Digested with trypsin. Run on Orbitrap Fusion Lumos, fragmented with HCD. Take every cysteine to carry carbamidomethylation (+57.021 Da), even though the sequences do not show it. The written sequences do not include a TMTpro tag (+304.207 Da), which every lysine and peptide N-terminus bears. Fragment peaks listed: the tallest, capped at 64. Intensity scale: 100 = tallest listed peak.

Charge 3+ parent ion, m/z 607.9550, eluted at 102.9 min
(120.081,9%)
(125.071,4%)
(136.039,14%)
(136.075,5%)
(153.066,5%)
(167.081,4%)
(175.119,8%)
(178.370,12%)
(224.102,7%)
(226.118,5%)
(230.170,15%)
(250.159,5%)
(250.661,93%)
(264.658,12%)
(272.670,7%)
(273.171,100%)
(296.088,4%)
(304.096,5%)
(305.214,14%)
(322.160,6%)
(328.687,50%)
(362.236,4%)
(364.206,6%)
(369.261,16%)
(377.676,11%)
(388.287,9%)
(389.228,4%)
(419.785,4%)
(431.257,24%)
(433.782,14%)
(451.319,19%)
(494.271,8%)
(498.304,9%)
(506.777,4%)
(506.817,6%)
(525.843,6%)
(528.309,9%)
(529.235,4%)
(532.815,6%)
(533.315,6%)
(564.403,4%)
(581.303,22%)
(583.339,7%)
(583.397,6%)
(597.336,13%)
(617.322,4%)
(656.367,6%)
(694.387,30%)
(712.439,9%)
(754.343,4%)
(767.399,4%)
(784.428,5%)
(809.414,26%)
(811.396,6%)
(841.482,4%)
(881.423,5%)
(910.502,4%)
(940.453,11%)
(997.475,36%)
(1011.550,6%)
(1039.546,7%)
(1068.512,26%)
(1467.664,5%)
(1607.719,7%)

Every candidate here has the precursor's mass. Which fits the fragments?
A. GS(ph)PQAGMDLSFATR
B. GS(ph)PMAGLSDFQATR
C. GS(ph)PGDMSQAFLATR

The answer is GS(ph)PQAGMDLSFATR, option A. For the b and y ions, the match counts are 11 for A, 3 for B and 3 for C.

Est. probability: 99%
Peak labels:
Imm-F	120.081
y1	175.119
int. GMD	304.096
intact tag	305.214
b1	362.236
b2-H3PO4	431.257
y4	494.271
b3-H3PO4	528.309
b2	529.235
y5	581.303
b4-H3PO4	656.367
y6	694.387
b4	754.343
b6-H3PO4	784.428
y7	809.414
y8	940.453
y9	997.475
y10	1068.512